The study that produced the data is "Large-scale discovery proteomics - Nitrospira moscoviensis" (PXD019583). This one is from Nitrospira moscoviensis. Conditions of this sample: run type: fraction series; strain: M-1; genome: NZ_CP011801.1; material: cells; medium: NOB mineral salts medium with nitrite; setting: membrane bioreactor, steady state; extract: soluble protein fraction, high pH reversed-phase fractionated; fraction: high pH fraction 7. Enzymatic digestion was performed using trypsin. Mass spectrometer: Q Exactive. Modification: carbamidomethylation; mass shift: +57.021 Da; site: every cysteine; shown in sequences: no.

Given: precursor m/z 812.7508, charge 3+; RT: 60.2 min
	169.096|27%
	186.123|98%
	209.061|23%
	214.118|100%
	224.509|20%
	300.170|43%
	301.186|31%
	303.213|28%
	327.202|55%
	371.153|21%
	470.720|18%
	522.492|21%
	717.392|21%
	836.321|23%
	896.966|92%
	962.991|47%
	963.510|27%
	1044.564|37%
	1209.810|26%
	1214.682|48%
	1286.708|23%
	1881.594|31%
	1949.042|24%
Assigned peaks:
ion	m/z
y2	303.213
y11	1214.682
y17²⁺	896.966
b2	214.118
b3	327.202
a2	186.123
int(LW)	300.170
int(PGTD)	371.153
Match: NVLWMPGTDHAGIATQNVVEKR - 90%
Mods: none
Chemical formula: C106H170N32O32S
Monoisotopic mass: 2435.2380 Da
Precursor error: -3.0 ppm
Matched intensity: 55%
Cleavages seen: 5 of 21
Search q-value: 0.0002
Protein match: Valine--tRNA ligase (valS, A0A0K2GDE5)
Location: 77-98
Measured neutral mass: 2435.231 Da
Stretches of unproven order: N1-V2, W4-M5, P6-A11, G12-E20, K21-R22